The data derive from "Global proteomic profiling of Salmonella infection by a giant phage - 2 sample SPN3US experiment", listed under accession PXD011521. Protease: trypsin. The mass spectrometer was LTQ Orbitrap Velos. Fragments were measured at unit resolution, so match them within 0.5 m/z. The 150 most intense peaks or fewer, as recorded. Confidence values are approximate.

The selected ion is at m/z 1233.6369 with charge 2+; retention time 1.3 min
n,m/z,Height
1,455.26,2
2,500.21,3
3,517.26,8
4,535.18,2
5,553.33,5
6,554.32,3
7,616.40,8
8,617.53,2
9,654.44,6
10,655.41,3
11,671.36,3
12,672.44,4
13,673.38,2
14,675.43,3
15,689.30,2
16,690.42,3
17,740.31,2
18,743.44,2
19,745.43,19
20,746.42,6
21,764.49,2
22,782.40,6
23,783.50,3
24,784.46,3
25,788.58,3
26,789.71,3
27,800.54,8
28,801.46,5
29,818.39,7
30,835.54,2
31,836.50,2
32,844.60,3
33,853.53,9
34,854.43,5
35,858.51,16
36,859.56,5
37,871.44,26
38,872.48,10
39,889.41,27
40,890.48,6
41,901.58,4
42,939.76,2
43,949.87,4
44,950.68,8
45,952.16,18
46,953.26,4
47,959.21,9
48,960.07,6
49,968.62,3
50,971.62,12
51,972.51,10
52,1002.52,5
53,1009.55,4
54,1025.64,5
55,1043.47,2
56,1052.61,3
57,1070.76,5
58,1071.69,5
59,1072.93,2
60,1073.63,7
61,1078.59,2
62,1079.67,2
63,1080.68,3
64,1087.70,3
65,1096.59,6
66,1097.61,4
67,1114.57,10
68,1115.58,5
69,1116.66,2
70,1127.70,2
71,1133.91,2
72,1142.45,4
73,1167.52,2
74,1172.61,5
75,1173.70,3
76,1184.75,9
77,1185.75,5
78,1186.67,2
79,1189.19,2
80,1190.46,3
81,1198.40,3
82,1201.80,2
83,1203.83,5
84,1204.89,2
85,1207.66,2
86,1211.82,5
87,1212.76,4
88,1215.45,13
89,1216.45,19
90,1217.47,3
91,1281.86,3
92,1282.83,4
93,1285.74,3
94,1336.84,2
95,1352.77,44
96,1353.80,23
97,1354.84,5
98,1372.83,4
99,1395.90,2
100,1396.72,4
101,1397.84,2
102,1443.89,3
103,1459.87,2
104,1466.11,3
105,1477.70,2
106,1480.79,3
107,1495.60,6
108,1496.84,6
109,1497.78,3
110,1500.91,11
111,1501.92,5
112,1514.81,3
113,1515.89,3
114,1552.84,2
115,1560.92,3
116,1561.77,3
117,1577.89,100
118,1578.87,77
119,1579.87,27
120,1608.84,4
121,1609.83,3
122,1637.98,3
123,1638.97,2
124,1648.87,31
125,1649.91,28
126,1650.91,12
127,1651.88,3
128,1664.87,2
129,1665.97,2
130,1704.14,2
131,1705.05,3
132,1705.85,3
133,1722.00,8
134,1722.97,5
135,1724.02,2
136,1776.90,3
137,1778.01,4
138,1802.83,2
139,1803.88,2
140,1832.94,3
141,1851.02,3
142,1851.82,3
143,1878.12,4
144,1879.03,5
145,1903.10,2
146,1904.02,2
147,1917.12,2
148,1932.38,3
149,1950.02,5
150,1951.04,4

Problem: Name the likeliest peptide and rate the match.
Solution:
- SLSETATQAPQPANVLLEVNDLR [0.99]

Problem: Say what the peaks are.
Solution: [(517.26, "y4+"), (616.40, "y5+"), (617.53, "y5+ isotope"), (672.44, "b7-H2O+"), (690.42, "b7+"), (745.43, "y6+"), (746.42, "y6+ isotope"), (800.54, "b8-H2O+"), (818.39, "b8+"), (858.51, "y7+"), (859.56, "y7+ isotope"), (871.44, "b9-H2O+"), (889.41, "b9+"), (890.48, "b9+ isotope"), (971.62, "y8+"), (1052.61, "y9-H2O+"), (1070.76, "y9+"), (1096.59, "b11-H2O+"), (1114.57, "b11+"), (1115.58, "b11+ isotope"), (1184.75, "y10+"), (1185.75, "y10+ isotope"), (1352.77, "y12+"), (1353.80, "y12+ isotope"), (1396.72, "b14+"), (1397.84, "b14+ isotope"), (1477.70, "b15-H2O+"), (1480.79, "y13+"), (1560.92, "y14-NH3+"), (1561.77, "y14-NH3+ isotope"), (1577.89, "y14+"), (1578.87, "y14+ isotope"), (1608.84, "b16+"), (1609.83, "b16+ isotope"), (1648.87, "y15+"), (1649.91, "y15+ isotope"), (1722.00, "b17+"), (1722.97, "b17+ isotope"), (1776.90, "y16+"), (1778.01, "y16+ isotope"), (1832.94, "b18-H2O+"), (1851.02, "b18+"), (1851.82, "b18+ isotope"), (1878.12, "y17+"), (1879.03, "y17+ isotope"), (1950.02, "b19+"), (1951.04, "b19+ isotope")]

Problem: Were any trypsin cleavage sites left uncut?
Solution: Missed cleavages: none.

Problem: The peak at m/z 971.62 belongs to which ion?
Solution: m/z 971.62: y8+, the last 8 residues (LLEVNDLR), charge 1+.

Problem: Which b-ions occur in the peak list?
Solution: b7, b8, b9, b11, b14, b16, b17, b18 and b19.

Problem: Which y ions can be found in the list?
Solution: y4, y5, y6, y7, y8, y9, y10, y12, y13, y14, y15, y16 and y17.